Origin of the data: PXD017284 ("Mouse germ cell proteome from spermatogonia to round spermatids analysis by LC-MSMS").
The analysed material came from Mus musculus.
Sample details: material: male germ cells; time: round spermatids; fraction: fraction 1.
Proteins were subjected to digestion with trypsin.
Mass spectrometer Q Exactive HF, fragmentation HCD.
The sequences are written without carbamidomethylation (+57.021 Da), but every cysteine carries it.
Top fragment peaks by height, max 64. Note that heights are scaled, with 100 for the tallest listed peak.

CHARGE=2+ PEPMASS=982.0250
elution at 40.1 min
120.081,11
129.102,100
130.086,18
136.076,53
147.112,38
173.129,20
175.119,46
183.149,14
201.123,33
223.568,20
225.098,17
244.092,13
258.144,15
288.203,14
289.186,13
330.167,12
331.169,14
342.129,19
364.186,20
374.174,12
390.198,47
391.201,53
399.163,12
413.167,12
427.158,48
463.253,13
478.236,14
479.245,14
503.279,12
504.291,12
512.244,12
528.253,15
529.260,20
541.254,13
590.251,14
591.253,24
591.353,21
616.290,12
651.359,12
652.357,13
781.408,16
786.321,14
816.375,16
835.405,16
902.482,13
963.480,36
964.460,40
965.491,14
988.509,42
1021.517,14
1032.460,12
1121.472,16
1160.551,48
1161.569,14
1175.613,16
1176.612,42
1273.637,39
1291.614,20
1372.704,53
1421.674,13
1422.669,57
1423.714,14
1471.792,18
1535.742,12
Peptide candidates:
1. KVTYVVIGDGRDEEIAAK [very high]
Chemical formula: C86H143N23O29
Calculated mass: 1962.0422 Da
Error: -3.4 ppm
Bonds covered: 9 of 17
Residues whose order the peaks leave open: K1-Y4, G8-D9, G10-D12
What each peak is: 129.102 y1-H2O, 130.086 y1-NH3, 136.076 imm. Y, 147.112 y1, 201.123 y2-NH3, 289.186 y3, 364.186 VTY internal, 463.253 VTYV internal, 591.353 b5, 652.357 b12^2, 781.408 b14^2, 988.509 y9, 1160.551 y11, 1273.637 y12, 1372.704 y13, 1471.792 y14